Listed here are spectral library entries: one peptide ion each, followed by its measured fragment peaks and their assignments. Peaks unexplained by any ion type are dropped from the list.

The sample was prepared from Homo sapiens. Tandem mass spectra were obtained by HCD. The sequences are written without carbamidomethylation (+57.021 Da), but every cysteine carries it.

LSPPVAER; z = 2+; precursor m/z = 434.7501
169.135	20	internal PV-CO
173.130	67	a2
175.120	57	y1
197.130	15	internal PV
201.125	51	b2
286.165	263	y5++
334.692	999	y6++
375.200	53	y3
474.270	72	y4
494.264	17	internal PPVAE
554.296	12	y5-NH3
571.323	443	y5
668.376	245	y6
755.407	27	y7
Est. probability: 0.99

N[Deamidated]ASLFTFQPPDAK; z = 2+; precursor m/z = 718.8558
120.080	78	immonium F
159.076	70	a2
187.070	151	b2
201.122	42	y2-NH3
218.149	59	y2
246.108	28	a3
249.123	49	internal FT
256.092	245	b3-H2O
274.102	312	b3
310.137	38	internal PPD
369.175	162	b4-H2O
381.176	25	internal PPDA
387.186	99	b4
430.226	87	y4
509.271	40	y5-H2O
527.281	999	y5
534.253	24	b5
617.293	26	b6-H2O
638.311	75	y6-NH3
655.337	82	y6
802.406	156	y7
903.453	350	y8
1032.508	42	y9-H2O
1050.520	373	y9
1163.596	47	y10
Est. probability: 0.99

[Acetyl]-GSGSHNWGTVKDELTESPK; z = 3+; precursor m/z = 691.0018
110.073	303	immonium H
129.104	999	y1-H2O
130.087	63	y1-NH3
147.115	163	y1
157.098	64	y3-H2O++
169.062	71	b2-H2O
185.093	66	internal SP
215.142	79	internal LT
226.158	146	y2-H2O
244.168	724	y2
331.201	575	y3
450.180	138	b5-H2O
523.778	171	y9++
561.298	149	y5
582.238	326	b6
674.378	268	y6
685.003	135	prec-H2O+++
685.333	410	prec-NH3+++
768.318	337	b7
802.403	104	y14++
825.326	166	b8
908.378	467	b9-H2O
918.455	847	y8
926.391	152	b9
1007.445	313	b10-H2O
1025.451	137	b10
1046.543	379	y9
Est. probability: 0.99